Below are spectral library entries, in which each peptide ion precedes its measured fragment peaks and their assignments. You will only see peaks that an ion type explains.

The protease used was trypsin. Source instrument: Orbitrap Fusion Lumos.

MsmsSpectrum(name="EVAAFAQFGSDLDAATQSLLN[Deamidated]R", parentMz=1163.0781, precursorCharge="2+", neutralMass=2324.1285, ms2=[(158.091, 9, "y1-NH3+"), (175.119, 49, "y1+"), (191.118, 11, "int(AF-CO)"), (200.102, 7, "int(AQ)"), (201.123, 13, "a2+"), (219.113, 24, "int(AF)"), (229.118, 20, "b2+"), (282.146, 45, "b3-H2O+"), (290.149, 38, "y2+"), (300.156, 48, "b3+"), (347.171, 13, "int(FAQ)"), (353.182, 42, "b4-H2O+"), (361.190, 11, "int(AAFA)"), (371.192, 28, "b4+"), (403.226, 12, "y3+"), (500.247, 13, "b5-H2O+"), (571.284, 15, "b6-H2O+"), (603.345, 22, "y5+"), (717.350, 10, "b7+"), (731.405, 17, "y6+"), (832.450, 25, "y7+"), (903.491, 25, "y8+"), (974.527, 93, "y9+"), (1089.556, 37, "y10+"), (1202.636, 47, "y11+"), (1317.659, 23, "y12+"), (1404.707, 24, "y13+"), (1461.719, 100, "y14+"), (1590.763, 18, "y15-H2O+"), (1608.781, 70, "y15+"), (1719.817, 28, "y16-NH3+"), (1736.854, 20, "y16+"), (1807.892, 37, "y17+")])
How sure: 99%